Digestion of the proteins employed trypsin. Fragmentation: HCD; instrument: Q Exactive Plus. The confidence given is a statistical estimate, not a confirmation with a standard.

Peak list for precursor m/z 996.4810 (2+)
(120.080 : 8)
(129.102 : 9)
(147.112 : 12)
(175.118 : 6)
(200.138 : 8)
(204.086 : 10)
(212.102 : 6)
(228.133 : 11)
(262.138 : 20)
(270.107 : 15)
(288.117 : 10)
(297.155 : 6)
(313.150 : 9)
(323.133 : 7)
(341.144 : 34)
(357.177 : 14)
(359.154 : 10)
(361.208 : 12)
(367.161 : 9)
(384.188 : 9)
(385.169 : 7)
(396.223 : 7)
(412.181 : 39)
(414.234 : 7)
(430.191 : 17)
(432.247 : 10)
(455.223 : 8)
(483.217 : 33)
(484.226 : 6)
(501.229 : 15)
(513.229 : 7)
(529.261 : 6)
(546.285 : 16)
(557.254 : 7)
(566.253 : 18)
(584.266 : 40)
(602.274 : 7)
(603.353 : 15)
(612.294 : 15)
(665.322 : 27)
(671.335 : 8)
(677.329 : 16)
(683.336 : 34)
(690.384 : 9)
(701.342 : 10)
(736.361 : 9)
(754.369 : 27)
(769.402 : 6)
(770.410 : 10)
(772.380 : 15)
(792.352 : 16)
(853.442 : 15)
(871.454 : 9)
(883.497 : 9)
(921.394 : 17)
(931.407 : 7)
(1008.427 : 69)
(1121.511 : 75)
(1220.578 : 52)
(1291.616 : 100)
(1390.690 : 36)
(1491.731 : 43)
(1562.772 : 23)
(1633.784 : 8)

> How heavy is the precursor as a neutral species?
Mass (neutral) 1990.947 Da, computed as (m/z − 1.00728) × 2.

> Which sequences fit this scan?
1. EGTAAATVAVLSEDMNAVDK	very strong, 99%

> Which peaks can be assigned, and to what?
147.112: y1; 262.138: y2; 361.208: y3; 432.247: y4; 546.285: y5; 677.329: y6; 792.352: y7; 921.394: y8; 1008.427: y9; 1121.511: y10; 1220.578: y11; 1291.616: y12; 1390.690: y13; 1491.731: y14; 1562.772: y15; 288.117: b3; 359.154: b4; 430.191: b5; 501.229: b6; 602.274: b7; 701.342: b8; 772.380: b9; 871.454: b10; 129.102: y1-H2O; 414.234: y4-H2O; 529.261: y5-NH3; 270.107: b3-H2O; 341.144: b4-H2O; 412.181: b5-H2O; 483.217: b6-H2O; 584.266: b7-H2O; 683.336: b8-H2O; 754.369: b9-H2O; 853.442: b10-H2O

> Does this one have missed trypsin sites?
Zero.

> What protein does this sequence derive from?
AB hydrolase-1 domain-containing protein (Mp_7g11220, A0AAF6BYC5), residues 108 to 127 (other genes whose proteins hold it: 1).